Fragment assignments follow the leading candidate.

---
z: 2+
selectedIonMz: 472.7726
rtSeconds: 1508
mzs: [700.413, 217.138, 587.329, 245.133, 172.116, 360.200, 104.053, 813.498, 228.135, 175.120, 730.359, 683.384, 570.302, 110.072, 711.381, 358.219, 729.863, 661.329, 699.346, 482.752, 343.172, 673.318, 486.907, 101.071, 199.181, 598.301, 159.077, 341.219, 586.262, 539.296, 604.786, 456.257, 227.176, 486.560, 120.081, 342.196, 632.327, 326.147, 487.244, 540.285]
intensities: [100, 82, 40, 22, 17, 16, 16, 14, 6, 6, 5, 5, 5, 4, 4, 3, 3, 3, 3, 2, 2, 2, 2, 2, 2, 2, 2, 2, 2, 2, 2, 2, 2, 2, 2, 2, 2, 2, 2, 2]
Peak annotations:
101.07 imm Q
104.05 imm M
175.12 y_1+
199.18 int. IL-CO
217.14 a_2+
227.18 int. IL
228.14 int. LN
245.13 b_2+
341.22 int. ILN
342.20 y_6-NH3++
343.17 y_3-NH3+
358.22 b_3+
360.20 y_3+
456.26 y_4-NH3+
570.30 y_5-NH3+
587.33 y_5+
683.38 y_6-NH3+
700.41 y_6+
813.50 y_7+
Call: MILNIGQR
Confidence: almost certain
Not ruled out: none close
Mods: none; Monoisotopic mass: 943.5273 Da; Error: +3.5 ppm; Intensity explained: 84%; Cleavages seen: 5 of 7; Measured neutral mass: 943.531 Da

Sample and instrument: Organism: Desulfofundulus sp. TPOSR. Sample conditions: strain: TPOSR (DSM 110707); genome: GCF_011393055.1; material: cells; treatment: lactate (20 mM) as electron donor; time: mid-exponential phase. Digestion: trypsin. The peptide ions were fragmented by HCD; the mass spectrometer was Orbitrap Exploris 480.